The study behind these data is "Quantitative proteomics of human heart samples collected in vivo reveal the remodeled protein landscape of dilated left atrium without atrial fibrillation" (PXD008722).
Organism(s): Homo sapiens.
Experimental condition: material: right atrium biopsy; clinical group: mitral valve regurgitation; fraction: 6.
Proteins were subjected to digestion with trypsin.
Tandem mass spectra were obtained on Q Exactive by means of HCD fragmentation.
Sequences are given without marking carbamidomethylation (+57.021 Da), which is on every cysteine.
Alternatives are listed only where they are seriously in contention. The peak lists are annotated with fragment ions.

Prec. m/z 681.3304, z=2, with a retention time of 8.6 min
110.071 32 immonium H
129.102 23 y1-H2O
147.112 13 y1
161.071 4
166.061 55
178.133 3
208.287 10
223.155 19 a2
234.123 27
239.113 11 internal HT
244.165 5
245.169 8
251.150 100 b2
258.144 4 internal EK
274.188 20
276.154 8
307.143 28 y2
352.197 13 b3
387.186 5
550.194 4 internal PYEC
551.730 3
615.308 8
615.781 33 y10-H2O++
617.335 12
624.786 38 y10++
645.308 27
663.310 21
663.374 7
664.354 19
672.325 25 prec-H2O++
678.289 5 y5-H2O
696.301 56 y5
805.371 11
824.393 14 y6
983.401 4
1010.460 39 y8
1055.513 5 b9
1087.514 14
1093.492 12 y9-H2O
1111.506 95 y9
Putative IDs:
* IHTGEKPYECK | 0.50
* LHTGEKPYECK | 0.50
Precursor neutral mass: 1360.646 Da